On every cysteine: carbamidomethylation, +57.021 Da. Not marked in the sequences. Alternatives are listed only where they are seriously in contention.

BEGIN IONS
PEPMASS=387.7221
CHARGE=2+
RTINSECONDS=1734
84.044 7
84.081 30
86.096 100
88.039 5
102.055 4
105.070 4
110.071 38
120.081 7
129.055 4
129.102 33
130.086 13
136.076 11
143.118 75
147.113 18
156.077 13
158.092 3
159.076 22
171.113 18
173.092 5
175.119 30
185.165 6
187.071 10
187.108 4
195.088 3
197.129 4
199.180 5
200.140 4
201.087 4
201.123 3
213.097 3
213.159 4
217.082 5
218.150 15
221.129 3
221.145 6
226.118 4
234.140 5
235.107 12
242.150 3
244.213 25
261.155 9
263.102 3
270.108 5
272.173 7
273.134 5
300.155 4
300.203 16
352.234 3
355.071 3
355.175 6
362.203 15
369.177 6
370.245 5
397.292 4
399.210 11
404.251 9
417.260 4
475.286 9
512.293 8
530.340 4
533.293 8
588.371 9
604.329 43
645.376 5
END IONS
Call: GLAESVAK
Confidence in the match: very high
Next best: n/a
Modifications: none | Monoisotopic mass: 773.4283 Da | Matched intensity: 50% | Bond coverage: 5 of 7 | Protein match: Glutamine--fructose-6-phosphate aminotransferase [isomerizing] (EHI_029560, C4M7V7) | Organism: Entamoeba histolytica | Neutral mass: 773.430 Da | Residues whose order the peaks leave open: G1-L2, S5-V6
Explained peaks: 84.044 [E-H2O immonium]; 84.081 [K-NH3 immonium]; 86.096 [L/I immonium]; 102.055 [E immonium]; 129.102 [y1-H2O]; 130.086 [y1-NH3]; 143.118 [a2]; 147.113 [y1]; 171.113 [b2]; 200.140 [y2-H2O]; 201.123 [y2-NH3]; 218.150 [y2]; 242.150 [b3]; 404.251 [y4]; 533.293 [y5]; 604.329 [y6]

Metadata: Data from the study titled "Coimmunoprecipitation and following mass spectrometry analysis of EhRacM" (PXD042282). The analysed material came from Entamoeba histolytica HM-1:IMSS. Sample conditions: strain: HM-1:IMSS; material: trophozoites; genotype: HA-EhRacM overexpression; treatment: DSP crosslinking; medium: BIS medium; extract: anti-HA co-immunoprecipitation eluate. The proteins underwent trypsin digestion. The mass spectrometer was Orbitrap Fusion Lumos.